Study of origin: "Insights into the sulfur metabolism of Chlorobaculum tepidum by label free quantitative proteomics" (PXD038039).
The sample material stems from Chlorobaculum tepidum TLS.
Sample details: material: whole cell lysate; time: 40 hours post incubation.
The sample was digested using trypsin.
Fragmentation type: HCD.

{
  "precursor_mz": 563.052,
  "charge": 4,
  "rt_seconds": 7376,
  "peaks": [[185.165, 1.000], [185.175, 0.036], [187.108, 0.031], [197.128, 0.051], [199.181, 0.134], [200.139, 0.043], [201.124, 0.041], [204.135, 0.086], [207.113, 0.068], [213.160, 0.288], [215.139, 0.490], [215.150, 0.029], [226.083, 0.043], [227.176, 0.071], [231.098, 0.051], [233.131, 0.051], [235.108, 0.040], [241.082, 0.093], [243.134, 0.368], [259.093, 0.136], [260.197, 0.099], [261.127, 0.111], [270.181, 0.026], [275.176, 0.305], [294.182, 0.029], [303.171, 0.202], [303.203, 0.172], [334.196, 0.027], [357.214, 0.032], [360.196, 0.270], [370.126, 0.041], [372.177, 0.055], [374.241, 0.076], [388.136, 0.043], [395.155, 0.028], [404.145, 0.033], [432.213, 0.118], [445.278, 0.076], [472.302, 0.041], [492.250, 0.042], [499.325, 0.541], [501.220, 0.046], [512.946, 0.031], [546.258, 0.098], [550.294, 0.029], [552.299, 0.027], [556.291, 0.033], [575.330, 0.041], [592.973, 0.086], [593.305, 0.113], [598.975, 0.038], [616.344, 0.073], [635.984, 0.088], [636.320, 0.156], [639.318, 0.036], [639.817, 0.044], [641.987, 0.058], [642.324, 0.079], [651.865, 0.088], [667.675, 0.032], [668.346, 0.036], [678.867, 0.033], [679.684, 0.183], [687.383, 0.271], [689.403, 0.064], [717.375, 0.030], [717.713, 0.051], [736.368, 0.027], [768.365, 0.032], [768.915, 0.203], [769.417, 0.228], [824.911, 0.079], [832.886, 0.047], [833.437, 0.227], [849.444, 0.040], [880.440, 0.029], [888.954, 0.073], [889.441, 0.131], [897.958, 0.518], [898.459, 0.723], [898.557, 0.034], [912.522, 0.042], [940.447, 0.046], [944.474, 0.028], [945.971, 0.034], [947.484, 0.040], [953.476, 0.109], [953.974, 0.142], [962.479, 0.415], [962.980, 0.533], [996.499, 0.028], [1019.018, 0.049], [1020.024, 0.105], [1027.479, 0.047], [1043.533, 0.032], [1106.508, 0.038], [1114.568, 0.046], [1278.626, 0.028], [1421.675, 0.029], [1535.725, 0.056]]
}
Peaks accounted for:
* 260.197 = y2
* 374.241 = y3
* 445.278 = y4
* 689.403 = y6
* 552.299 = y9++
* 616.344 = y10++
* 687.383 = y12++
* 768.915 = y13++
* 512.946 = y13+++
* 833.437 = y14++
* 897.958 = y15++
* 598.975 = y15+++
* 962.479 = y16++
* 641.987 = y16+++
* 1019.018 = y17++
* 679.684 = y17+++
* 717.375 = y18+++
* 213.160 = b2
* 357.214 = y3-NH3
* 678.867 = y12-NH3++
* 888.954 = y15-H2O++
* 889.441 = y15-NH3++
* 953.476 = y16-H2O++
* 953.974 = y16-NH3++
* 1043.533 = b18-NH3++
* 185.165 = a2
* 370.126 = internal EEE-H2O
* 372.177 = internal LEE
* 388.136 = internal EEE
* 501.220 = internal LEEE
* 642.324 = y16+++ 13C
* 717.713 = y18+++ 13C
* 769.417 = y13++ 13C
* 898.459 = y15++ 13C
* 962.980 = y16++ 13C
Sequence: VILEEEYAAKREEMLANIK (0.99)
Modified residues: none
Molecular formula: C99H165N25O32S
Calculated monoisotopic mass: 2248.1773 Da
Intensity explained: 52%
Backbone bonds with an ion: 13 of 18
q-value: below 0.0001
Protein match: 30S ribosomal protein S1 (rpsA, Q8KFN4)
Neutral mass: 2248.179 Da